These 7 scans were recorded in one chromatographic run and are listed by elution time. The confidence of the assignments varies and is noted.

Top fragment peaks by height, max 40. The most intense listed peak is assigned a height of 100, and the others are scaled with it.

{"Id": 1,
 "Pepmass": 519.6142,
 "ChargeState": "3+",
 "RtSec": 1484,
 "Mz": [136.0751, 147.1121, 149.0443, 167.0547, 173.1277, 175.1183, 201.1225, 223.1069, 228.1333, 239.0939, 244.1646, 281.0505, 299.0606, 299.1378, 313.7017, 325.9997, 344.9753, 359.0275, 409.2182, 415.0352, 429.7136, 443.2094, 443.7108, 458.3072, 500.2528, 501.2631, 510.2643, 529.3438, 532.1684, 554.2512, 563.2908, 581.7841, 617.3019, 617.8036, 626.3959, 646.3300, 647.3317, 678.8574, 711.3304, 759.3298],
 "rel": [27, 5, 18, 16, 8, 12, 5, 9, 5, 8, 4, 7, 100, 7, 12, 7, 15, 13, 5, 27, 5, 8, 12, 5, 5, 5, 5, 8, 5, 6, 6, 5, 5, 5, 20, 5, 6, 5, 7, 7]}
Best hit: KVPM(ox)GDDVAPAVIAR isolated at M+2
Certainty: 0.60
Matched peaks:
175.1183,y1
313.7017,y6++
458.3072,y4
529.3438,y5
626.3959,y6
759.3298,b7

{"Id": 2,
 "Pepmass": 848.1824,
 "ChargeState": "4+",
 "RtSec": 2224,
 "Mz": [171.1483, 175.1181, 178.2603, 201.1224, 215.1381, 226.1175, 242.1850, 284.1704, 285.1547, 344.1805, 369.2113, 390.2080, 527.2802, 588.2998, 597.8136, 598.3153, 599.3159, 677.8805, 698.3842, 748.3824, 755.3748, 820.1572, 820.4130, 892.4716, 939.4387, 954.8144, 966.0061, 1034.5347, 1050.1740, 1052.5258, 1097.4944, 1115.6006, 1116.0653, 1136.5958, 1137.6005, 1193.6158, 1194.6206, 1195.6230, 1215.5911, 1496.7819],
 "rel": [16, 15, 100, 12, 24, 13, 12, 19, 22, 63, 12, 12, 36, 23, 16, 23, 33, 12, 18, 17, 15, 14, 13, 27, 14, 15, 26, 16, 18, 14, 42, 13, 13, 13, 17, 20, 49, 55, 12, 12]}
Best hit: IKGDNFGLN(deam)AQYHFGTVGDALRPYVSGGVAHK
Certainty: 0.35
Competing matches: IKGDN(deam)FGLNAQYHFGTVGDALRPYVSGGVAHK (prob. 0.35); IKGDNFGLNAQ(deam)YHFGTVGDALRPYVSGGVAHK (prob. 0.10); IKGDNFGLNAQYHFGTVGDALRPYVSGGVAHK isolated at M+1 (prob. 0.10)
Matched peaks (first sequence):
242.1850,b2
284.1704,y2
677.8805,y13++
892.4716,y18++
954.8144,y27+++
966.0061,y19++
1034.5347,y20++
1050.1740,y30+++
1116.0653,y21++

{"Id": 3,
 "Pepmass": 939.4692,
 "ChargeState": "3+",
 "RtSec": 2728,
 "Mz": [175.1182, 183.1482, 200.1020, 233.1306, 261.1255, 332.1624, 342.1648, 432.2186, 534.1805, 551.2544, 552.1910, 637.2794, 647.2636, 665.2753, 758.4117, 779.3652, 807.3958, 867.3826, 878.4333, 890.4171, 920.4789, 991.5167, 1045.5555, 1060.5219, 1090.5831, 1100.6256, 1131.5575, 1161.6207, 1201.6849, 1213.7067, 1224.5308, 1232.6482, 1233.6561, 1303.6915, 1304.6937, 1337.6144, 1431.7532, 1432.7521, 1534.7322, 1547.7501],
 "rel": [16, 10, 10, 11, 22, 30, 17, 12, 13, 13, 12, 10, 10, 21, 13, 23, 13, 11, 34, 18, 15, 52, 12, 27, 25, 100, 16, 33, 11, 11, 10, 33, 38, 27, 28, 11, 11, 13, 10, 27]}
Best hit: EAQN(deam)GLAVTLANVNSTTAGLTELDAEGR
Certainty: 0.50
Competing matches: EAQNGLAVTLAN(deam)VNSTTAGLTELDAEGR (prob. 0.10)
Matched peaks (first sequence):
175.1182,y1
432.2186,y4
890.4171,y8
1060.5219,y10
1131.5575,y11
1534.7322,y15

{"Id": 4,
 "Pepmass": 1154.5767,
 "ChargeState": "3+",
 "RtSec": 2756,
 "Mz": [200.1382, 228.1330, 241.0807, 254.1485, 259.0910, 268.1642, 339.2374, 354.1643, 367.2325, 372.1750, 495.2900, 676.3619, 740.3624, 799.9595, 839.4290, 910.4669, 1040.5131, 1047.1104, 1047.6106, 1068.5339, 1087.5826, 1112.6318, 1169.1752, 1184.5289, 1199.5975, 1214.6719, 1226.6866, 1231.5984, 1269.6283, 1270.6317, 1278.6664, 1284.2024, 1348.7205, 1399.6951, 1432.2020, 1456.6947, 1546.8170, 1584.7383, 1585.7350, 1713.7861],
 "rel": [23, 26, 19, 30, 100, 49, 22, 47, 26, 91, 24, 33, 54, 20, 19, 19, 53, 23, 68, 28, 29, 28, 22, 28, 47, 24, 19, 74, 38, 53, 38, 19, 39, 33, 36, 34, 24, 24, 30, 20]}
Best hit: EELINPGVFPPGSTHSTFASNPLGTAVGLEM(ox)FK isolated at M+1
Certainty: 0.90
Theoretical neutral mass: 3459.7021 Da; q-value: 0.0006; Order taken from the database: I4-F9, P10-N21, P22-L23, G24-T25, G28-K33
Matched peaks:
228.1330,int. AVG
241.0807,b2-H2O
254.1485,int. PGV
259.0910,b2
268.1642,int. PLG
354.1643,b3-H2O
372.1750,b3
676.3619,y6-CH4SO
740.3624,y6
839.4290,y7
910.4669,y8
1068.5339,y10
1199.5975,y24-CH4SO++
1214.6719,y12-CH4SO
1231.5984,y24++
1278.6664,y12

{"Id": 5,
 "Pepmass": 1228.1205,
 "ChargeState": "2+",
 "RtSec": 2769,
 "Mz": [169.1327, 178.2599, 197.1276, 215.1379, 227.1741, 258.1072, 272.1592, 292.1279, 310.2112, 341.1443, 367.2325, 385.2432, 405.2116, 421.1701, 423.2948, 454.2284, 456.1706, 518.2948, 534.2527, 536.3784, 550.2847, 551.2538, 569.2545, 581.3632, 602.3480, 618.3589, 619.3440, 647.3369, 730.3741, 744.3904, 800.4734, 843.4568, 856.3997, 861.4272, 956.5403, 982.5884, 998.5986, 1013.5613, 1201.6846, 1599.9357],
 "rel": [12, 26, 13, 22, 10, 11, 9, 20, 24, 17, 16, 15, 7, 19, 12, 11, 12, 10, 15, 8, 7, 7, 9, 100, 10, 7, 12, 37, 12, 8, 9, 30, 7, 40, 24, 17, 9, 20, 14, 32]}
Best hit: SILEGVLLDTM(ox)YEIPSQSEVSK isolated at M+1
Certainty: 0.55
Competing matches: GPFMRRGPPFPPPPPGTMFGASR isolated at M+1 (prob. 0.05)
Matched peaks (first sequence):
861.4272,y8

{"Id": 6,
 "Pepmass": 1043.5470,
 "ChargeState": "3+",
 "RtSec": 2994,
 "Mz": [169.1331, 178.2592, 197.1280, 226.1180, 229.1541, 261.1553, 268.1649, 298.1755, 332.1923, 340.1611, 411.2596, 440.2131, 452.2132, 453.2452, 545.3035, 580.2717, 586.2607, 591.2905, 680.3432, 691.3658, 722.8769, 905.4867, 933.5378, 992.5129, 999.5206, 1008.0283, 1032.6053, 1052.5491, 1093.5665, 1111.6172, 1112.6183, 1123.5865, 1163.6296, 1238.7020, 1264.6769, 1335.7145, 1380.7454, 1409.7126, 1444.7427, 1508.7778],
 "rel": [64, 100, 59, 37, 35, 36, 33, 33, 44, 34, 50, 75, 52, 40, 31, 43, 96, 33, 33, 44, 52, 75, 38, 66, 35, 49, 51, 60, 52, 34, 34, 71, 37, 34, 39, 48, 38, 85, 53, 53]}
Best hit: HDLGYPPLVTPTSQIVGTQAFFNVLAGER isolated at M+1
Certainty: 0.90
Theoretical neutral mass: 3126.6138 Da; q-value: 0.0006; Order taken from the database: H1-Y5, P6-V9, P11-I15, G17-Q19, F22-V24, L25-R29
Matched peaks:
298.1755,int. VTP
411.2596,int. PLVT
453.2452,y8++
545.3035,y5
586.2607,b5
905.4867,y8
992.5129,b9
1052.5491,y9
1093.5665,b10
1123.5865,y10
1409.7126,y13
1508.7778,y14

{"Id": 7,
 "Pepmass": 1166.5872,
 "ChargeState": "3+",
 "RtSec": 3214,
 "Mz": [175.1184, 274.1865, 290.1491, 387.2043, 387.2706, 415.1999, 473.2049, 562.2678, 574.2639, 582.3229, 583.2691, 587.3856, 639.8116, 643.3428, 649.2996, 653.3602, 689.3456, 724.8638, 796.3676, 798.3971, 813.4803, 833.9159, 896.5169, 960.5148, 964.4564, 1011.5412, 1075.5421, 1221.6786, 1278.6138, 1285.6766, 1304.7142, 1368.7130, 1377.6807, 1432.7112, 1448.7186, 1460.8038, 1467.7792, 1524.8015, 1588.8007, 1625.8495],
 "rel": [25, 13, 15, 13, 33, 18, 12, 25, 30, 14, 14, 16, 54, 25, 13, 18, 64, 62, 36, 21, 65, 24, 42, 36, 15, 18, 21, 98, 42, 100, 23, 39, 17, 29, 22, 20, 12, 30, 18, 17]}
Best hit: FPM(ox)GISFPAGSGLVAFAAATGVMPLDM(diox)PESILVR
Certainty: 0.20
Competing matches: PFM(ox)GISFPAGSGLVAFAAATGVMPLDM(diox)PESILVR (prob. 0.10); FPM(ox)GISFPAGSGLVAFAAATGVM(diox)PLDMPESILVR (prob. 0.10)
Matched peaks (first sequence):
175.1184,y1
274.1865,y2
290.1491,int. AFA
387.2706,y3
415.1999,int. PM(ox)GI
562.2678,b5
587.3856,y5
649.2996,b6
796.3676,b7
813.4803,y7
964.4564,b9
1278.6138,b13
1377.6807,b14
1432.7112,y12
1448.7186,b15
1588.8007,y14

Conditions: For digestion, trypsin was used. Spectra from Orbitrap Fusion Lumos, fragmentation method HCD.